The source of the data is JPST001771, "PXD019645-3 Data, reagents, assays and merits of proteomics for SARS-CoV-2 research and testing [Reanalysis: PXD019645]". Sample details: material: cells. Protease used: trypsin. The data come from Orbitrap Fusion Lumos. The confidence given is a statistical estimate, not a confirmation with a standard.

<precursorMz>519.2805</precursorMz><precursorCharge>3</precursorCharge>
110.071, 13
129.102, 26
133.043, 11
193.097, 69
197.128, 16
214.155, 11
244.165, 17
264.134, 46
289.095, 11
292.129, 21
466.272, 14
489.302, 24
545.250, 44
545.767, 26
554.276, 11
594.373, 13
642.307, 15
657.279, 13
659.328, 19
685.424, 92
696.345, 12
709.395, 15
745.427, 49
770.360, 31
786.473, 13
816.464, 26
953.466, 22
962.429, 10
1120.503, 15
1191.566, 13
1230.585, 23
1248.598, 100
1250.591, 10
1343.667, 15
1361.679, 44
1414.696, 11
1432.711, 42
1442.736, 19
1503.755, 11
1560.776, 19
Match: IC(cam)RDPQTPVLQTK
Probability correct: 99%
Calculated mass: 1554.8188 Da
Error: +0.6 ppm
Matched intensity: 27%
Bond coverage: 6 of 12
Order taken from the database: C2-D4, P8-V9, L10-K13
Peak identities:
129.102,y1-H2O
133.043,immonium C(cam)
489.302,y4
545.250,b4
642.307,b5
685.424,y6
770.360,b6
786.473,y7
1442.736,y12